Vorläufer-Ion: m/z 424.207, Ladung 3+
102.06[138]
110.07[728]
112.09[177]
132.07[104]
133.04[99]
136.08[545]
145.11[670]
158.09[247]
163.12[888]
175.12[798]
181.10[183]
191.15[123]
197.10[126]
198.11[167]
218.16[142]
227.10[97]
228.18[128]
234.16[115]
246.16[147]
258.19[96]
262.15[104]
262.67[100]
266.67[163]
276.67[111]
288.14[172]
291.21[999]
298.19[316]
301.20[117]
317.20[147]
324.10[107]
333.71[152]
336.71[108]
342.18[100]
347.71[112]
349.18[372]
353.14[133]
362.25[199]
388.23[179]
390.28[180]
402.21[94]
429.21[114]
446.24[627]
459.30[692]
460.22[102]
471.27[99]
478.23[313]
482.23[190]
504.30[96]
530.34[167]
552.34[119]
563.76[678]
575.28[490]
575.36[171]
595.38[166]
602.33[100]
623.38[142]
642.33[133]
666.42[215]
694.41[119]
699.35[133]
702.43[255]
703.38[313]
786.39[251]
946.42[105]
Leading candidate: [iTRAQ4plex]-YC[Carbamidomethyl]SGGRPSSR
Certainty: 99%
Close rivals: nothing close
PTMs: an iTRAQ 4-plex tag on the N-terminus and carbamidomethylation on C2
Formula: C48[13C]3H83N18[15N]O17S
Calculated mass: 1269.6006 Da
Bond coverage: 7 of 9
Taxon: Mus musculus
Order not fixed by the main ion series: S3-G5
Peak identities: y1 175.12; y2 262.15; y3 349.18; y4 446.24; y5 602.33; y8++ 402.21; y9++ 482.23; y1-NH3 158.09; y4-NH3 429.21; y6-NH3 642.33; y7-NH3 699.35; y8-NH3 786.39; y9-NH3 946.42; imm(R-NH3) 112.09; imm(C(cam)) 133.04; imm(Y) 136.08; whole tag 145.11

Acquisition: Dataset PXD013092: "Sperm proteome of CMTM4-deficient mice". The origin of the sample is Mus musculus. The sample: material: sperm; itraq mix: Cmtm4 knockout and wild type. enzyme=trypsin. Spectra from Q Exactive.